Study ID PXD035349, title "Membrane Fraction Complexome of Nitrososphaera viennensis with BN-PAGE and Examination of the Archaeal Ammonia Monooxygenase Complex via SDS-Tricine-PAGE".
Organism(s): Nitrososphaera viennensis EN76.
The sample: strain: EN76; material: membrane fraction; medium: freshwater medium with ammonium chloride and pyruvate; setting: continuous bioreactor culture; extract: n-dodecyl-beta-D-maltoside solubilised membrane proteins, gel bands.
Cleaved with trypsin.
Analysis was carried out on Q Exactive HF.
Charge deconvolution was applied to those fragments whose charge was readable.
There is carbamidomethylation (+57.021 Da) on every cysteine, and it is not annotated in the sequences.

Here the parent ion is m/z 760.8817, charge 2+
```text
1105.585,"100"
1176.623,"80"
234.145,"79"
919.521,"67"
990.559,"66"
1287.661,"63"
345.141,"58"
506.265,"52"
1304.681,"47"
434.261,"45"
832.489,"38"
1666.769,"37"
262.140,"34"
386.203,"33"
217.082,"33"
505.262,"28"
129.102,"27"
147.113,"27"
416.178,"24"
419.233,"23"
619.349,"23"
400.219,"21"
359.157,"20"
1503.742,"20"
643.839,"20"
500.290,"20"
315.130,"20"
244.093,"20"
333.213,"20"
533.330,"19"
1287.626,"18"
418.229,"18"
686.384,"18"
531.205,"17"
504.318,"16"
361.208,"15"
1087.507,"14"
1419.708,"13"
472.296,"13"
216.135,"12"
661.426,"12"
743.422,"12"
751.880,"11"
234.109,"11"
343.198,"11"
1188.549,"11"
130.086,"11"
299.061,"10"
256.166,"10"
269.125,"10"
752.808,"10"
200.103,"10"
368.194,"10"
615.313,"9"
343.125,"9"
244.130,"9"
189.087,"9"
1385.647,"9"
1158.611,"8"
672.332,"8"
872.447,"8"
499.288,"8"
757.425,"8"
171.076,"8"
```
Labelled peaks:
  129.10 y1-H2O
  130.09 y1-NH3
  147.11 y1
  189.09 a2
  200.10 QA internal
  216.14 y2-H2O
  217.08 b2
  234.15 y2
  244.09 DQ internal
  315.13 DQA internal
  333.21 y3
  345.14 b3
  416.18 b4
  434.26 y4
  531.21 b5
  533.33 y5
  643.84 y13-H2O²⁺
  661.43 y6
  751.88 parent-H2O²⁺
  832.49 y8
  919.52 y9
  990.56 y10
  1087.51 b11
  1105.59 y11
  1158.61 y12-H2O
  1176.62 y12
  1188.55 b12
  1287.63 b13
  1287.66 y13-NH3
  1304.68 y13
  1419.71 y14
Proposed sequence: TDQADASGNKVTVSK, firm, 99%
Mods: none | Molecular formula: C61H105N19O26 | Calculated monoisotopic mass: 1519.7478 Da | Intensity explained: 64% | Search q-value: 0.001 | Organism: Nitrososphaera viennensis | Measured neutral mass: 1519.749 Da